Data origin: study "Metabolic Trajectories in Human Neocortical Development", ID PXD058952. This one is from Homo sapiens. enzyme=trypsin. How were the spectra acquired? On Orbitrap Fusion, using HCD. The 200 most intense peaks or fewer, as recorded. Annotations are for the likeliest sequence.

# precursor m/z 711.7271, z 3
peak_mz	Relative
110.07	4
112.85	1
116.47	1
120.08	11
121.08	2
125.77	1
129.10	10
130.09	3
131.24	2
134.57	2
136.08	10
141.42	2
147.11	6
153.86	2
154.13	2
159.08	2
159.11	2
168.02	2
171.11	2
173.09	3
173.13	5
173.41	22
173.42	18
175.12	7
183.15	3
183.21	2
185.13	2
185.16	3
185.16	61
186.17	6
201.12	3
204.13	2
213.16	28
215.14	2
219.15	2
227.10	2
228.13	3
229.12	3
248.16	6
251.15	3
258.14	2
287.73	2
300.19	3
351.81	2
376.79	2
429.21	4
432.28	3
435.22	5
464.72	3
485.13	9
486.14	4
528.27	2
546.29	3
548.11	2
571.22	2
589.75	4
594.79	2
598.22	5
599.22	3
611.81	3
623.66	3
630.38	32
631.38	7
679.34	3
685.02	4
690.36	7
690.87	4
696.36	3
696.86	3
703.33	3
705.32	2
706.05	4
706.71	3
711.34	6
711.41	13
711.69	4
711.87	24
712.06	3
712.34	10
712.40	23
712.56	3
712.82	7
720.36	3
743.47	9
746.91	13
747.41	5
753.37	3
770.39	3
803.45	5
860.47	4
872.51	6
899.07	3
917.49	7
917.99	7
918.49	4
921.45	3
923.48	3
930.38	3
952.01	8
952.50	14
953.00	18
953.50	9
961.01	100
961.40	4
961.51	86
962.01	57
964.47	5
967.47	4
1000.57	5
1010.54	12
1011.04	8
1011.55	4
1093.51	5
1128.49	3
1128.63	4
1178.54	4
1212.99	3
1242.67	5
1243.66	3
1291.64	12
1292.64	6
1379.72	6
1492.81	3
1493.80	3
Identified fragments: 110.07: H immonium, 129.10: y(1)-H2O, 130.09: y(1)-NH3, 147.11: y(1), 173.09: internal TA, 185.13: internal AL, 185.16: a(2), 186.17: a(2) M+1, 213.16: b(2), 215.14: internal LT, 228.13: internal NI, 248.16: y(2), 251.15: internal LH, 300.19: b(3), 429.21: internal SNNI, 432.28: y(4), 528.27: b(5), 630.38: y(6), 631.38: y(6) M+1, 690.36: y(12)++, 706.05: precursor-NH3+++, 743.47: y(7), 746.91: y(13)++, 747.41: y(13)++ M+1, 803.45: y(14)++, 860.47: y(15)++, 872.51: y(8), 917.49: y(16)++, 917.99: y(16)++ M+1, 918.49: y(16)++ M+2, 952.01: y(17)-H2O++, 952.50: y(17)-NH3++, 953.00: y(17)-NH3++ M+1, 953.50: y(17)-NH3++ M+2, 961.01: y(17)++, 961.51: y(17)++ M+1, 962.01: y(17)++ M+2, 1000.57: y(9), 1010.54: y(18)++, 1011.04: y(18)++ M+1, 1011.55: y(18)++ M+2, 1128.63: y(10), 1242.67: y(11), 1243.66: b(11)-H2O, 1379.72: y(12), 1492.81: y(13)
Best hit: LVSNNILHNQQELPTALTK
Posterior probability: 99%
Modifications: none
Precursor mass error: +0.2 ppm
Intensity explained: 63%
Bond coverage: 16 of 18
From protein: Reticulon-4 (RTN4, Q9NQC3)
Location: 334-352
Organism: Homo sapiens
Precursor neutral mass: 2132.159 Da
Order not fixed by the main ion series: P14-T15, A16-L17